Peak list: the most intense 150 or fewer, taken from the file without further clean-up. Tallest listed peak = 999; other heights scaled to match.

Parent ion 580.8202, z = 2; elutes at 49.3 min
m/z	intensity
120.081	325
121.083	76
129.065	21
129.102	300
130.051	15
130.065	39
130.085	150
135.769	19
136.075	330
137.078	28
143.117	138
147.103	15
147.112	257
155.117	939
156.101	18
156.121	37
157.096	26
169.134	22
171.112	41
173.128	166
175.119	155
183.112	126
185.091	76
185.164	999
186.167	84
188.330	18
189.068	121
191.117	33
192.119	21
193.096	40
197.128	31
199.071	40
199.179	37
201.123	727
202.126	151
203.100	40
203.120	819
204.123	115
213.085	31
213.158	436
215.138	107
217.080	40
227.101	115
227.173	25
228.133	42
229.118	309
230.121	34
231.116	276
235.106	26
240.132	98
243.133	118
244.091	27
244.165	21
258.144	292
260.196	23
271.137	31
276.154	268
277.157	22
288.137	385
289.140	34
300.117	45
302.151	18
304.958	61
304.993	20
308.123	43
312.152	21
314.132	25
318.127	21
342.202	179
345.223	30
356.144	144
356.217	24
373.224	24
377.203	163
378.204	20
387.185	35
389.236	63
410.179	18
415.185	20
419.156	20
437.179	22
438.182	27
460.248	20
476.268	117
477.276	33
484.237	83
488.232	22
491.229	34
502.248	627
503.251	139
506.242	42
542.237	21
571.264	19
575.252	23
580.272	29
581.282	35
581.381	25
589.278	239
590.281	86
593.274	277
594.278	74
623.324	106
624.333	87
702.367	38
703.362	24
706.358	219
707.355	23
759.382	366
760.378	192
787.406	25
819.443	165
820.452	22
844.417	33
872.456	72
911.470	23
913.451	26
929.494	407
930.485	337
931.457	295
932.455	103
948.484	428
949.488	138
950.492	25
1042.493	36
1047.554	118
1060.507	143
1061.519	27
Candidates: {"IVELLSETEK": 0.99}
Modifications: none
Calculated mass: 1159.6336 Da
Error: -6.7 ppm
Backbone bonds with an ion: 9 of 9
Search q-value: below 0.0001
Protein's organism: Mus musculus
Observed mass: 1159.626 Da
Order not shown by the fragments: none
Peaks accounted for:
129.102 y1-H2O
130.085 y1-NH3
147.112 y1
185.164 a2
186.167 a2+i
213.158 b2
258.144 y2-H2O
276.154 y2
277.157 y2+i
288.137 y5-H2O^2
300.117 internal SET-H2O
318.127 internal SET
342.202 b3
356.217 internal ELL
377.203 y3
378.204 y3+i
488.232 y4-H2O
506.242 y4
593.274 y5
594.278 y5+i
706.358 y6
819.443 y7
820.452 y7+i
931.457 y8-NH3
932.455 y8-NH3+i
948.484 y8
949.488 y8+i
950.492 y8+2i
1047.554 y9

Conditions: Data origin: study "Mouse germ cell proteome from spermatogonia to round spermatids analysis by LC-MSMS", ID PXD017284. The biological source of the sample is Mus musculus. Sample conditions: material: male germ cells; fraction: fraction 1. The peptides come from proteins digested with trypsin. Instrument: Q Exactive HF, HCD.